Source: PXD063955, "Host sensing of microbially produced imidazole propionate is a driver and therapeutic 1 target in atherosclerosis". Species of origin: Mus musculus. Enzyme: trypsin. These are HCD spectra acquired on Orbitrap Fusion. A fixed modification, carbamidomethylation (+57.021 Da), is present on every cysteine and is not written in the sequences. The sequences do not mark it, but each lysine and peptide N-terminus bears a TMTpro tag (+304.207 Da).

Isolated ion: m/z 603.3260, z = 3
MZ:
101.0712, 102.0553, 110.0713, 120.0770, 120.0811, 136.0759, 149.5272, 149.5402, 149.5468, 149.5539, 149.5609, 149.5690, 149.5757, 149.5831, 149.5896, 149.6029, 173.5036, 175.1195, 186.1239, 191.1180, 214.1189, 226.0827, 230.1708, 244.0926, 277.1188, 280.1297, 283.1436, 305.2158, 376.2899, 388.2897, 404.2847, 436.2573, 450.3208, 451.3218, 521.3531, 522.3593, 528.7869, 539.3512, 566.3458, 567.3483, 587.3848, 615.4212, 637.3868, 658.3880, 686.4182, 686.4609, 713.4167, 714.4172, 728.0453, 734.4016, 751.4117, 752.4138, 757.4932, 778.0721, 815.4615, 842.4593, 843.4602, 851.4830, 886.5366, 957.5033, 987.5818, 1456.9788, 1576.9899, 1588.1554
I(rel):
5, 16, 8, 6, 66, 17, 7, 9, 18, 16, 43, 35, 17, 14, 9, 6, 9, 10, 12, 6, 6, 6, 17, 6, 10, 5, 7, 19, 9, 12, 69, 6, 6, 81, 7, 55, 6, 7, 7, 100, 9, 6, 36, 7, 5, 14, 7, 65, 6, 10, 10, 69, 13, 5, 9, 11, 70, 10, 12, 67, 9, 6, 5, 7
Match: VYFENVDDAK
Est. probability: 99%
Other candidates: none in contention
PTMs: only the fixed ones
Theoretical neutral mass: 1806.9649 Da
Mass error: -4.8 ppm
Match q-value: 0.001
Source protein: Transformer-2 protein homolog beta (Tra2b, P62996)
Residues: 164-173
Protein's organism: Mus musculus
Cleavage: one end was not made by the enzyme
Order taken from the database: none
Annotated peaks: 102.06 [Imm-E] | 120.08 [Imm-F] | 136.08 [Imm-Y] | 186.12 [internal NV-CO] | 214.12 [internal NV] | 226.08 [internal EN-H2O] | 244.09 [internal EN] | 277.12 [internal FE] | 305.22 [tag ion] | 376.29 [a(1)] | 404.28 [b(1)] | 451.32 [y(1)] | 522.36 [y(2)] | 539.35 [a(2)] | 567.35 [b(2)] | 637.39 [y(3)] | 686.42 [a(3)] | 714.42 [b(3)] | 734.40 [y(4)-H2O] | 752.41 [y(4)] | 815.46 [a(4)] | 843.46 [b(4)] | 851.48 [y(5)] | 957.50 [b(5)]